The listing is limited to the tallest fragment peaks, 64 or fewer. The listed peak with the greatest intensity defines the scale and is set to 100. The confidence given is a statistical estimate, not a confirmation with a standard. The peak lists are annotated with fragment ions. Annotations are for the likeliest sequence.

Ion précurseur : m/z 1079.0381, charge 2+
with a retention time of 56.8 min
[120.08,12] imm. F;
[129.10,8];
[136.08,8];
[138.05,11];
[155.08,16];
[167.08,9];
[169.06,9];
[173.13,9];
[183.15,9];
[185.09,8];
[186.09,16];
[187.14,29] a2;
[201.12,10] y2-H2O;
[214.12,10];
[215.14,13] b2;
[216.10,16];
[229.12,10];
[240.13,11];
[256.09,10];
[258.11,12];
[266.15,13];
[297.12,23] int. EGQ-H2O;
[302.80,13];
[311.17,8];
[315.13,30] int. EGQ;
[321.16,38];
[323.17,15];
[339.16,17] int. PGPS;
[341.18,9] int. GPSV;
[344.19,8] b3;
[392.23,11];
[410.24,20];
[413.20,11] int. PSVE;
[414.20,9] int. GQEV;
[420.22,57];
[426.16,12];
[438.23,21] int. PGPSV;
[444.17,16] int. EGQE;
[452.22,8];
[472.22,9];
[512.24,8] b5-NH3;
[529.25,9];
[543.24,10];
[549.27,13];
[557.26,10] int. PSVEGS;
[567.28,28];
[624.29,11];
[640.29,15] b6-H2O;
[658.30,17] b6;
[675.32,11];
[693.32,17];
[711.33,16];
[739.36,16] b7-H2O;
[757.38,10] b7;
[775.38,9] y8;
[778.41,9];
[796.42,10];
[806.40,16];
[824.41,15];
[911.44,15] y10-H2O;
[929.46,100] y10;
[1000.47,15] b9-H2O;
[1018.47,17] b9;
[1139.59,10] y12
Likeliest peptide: TIEGQEVNFPLPGPSVEGSLS
Match confidence: 0.90
Calculated monoisotopic mass: 2156.0637 Da
Precursor error: -1.0 ppm
Matched intensity: 45%
Source protein: Extracellular protein, putative (AFUA_6G10930, Q4WM72)
Peptide ends: one end was not made by the enzyme
Residues the ladder does not order: T1-I2, G4-E6, N8-F9, P10-L11, P12-G13, P14-S21

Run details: enzyme=trypsin. Note that the instrument was Q Exactive HF.